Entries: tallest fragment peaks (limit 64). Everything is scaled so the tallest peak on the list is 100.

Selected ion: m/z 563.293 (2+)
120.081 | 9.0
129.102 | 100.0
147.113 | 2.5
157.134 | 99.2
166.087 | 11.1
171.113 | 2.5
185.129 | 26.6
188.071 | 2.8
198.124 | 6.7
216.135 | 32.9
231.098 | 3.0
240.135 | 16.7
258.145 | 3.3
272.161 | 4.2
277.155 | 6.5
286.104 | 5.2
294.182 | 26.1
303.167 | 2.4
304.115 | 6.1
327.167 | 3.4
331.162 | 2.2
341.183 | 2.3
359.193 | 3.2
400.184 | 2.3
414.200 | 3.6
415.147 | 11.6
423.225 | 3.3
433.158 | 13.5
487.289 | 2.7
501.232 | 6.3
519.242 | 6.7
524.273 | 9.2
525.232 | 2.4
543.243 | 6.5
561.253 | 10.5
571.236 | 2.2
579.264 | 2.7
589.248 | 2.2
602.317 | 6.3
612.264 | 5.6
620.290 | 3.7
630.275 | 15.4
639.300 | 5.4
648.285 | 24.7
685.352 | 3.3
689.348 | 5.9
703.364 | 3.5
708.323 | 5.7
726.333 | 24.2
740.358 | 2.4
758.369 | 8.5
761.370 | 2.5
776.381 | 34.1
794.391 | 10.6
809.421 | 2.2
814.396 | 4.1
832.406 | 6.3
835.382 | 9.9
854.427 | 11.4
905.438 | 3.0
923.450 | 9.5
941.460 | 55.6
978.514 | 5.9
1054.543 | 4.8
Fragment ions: 166.087 (y1 +F) | 294.182 (y2 +K) | 423.225 (y3 +E) | 524.273 (y4 +T) | 639.300 (y5 +D) | 726.333 (y6 +S) | 854.427 (y7 +K) | 941.460 (y8 +S) | 1054.543 (y9 +I) | 185.129 (b2 +AI) | 272.161 (b3 +S) | 487.289 (b5 +KS) | 602.317 (b6 +D) | 703.364 (b7 +T) | 832.406 (b8 +E) | 277.155 (y2-NH3) | 708.323 (y6-H2O) | 923.450 (y8-H2O) | 685.352 (b7-H2O) | 814.396 (b8-H2O) | 157.134 (a2) | 198.124 (internal SK-H2O) | 216.135 (internal SK) | 231.098 (internal TE) | 240.135 (internal EK-H2O) | 258.145 (internal EK) | 286.104 (internal SDT-H2O) | 303.167 (internal SKS) | 304.115 (internal SDT) | 331.162 (internal KSD) | 341.183 (internal TEK-H2O) | 359.193 (internal TEK) | 433.158 (internal SDTE) | 120.081 (immonium F)
Sequence: AISKSDTEKF, confident, 99%
Modified residues: none
Formula: C49H80N12O18
Monoisotopic mass: 1124.5714 Da
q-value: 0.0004
Protein match: CSD domain-containing protein (cey-3, P91398)
Organism: Caenorhabditis elegans
Neutral mass: 1124.571 Da
Residues whose order the peaks leave open: none

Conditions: The sample material stems from Caenorhabditis elegans. The sample: strain: syp-4::ha(ie29); gfp::cosa-1(meIs8); genotype: HA-tagged SYP-4, GFP-tagged COSA-1; material: meiotic nuclei from germline; time: young adult (48 hours after L1); medium: peptone-enriched nematode growth medium with E. coli OP50; treatment: bait: anti-HA antibody (SYP-4::HA); extract: anti-HA immunoprecipitation, in-gel digestion. Cleaved with chymotrypsin.